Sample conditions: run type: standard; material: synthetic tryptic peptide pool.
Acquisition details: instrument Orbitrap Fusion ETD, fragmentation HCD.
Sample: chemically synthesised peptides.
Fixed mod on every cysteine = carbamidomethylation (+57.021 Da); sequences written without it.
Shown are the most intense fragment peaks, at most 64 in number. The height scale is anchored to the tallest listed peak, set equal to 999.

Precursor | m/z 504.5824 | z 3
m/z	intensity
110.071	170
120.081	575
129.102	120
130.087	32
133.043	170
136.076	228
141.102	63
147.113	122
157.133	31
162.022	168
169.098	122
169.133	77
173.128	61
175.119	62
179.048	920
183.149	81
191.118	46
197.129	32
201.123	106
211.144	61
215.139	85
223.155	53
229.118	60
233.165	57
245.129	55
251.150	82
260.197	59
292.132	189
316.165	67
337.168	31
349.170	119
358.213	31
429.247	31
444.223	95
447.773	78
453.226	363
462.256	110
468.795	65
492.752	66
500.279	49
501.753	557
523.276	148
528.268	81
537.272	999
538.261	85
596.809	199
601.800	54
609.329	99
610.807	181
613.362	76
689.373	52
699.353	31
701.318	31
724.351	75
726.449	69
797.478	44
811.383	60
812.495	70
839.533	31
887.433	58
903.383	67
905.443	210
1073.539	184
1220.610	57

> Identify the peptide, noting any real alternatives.
HLLTHSSEPAFLC (confident)

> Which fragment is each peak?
{"b10++": 537.272, "y1": 179.048, "imm F": 120.081, "b9++": 501.753, "b8++": 453.226, "b8": 905.443, "y2": 292.132, "b10": 1073.539, "b11++": 610.807, "imm C(cam)": 133.043, "imm H": 110.071, "int. PA": 169.098, "b8-H2O++": 444.223, "int. LT": 215.139, "b2": 251.150, "b10-H2O++": 528.268, "int. PAF": 316.165, "b9-H2O++": 492.752, "int. PA-CO": 141.102, "b8-H2O": 887.433, "b11": 1220.610, "b11-H2O++": 601.800, "a2": 223.155, "b6": 689.373, "int. LT-H2O": 197.129, "int. PAFL": 429.247}

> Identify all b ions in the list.
b2, b6, b8, b9, b10 and b11.

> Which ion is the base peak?
The ion b10++ accounts for m/z 537.272: the first 10 residues (HLLTHSSEPA), charge 2+.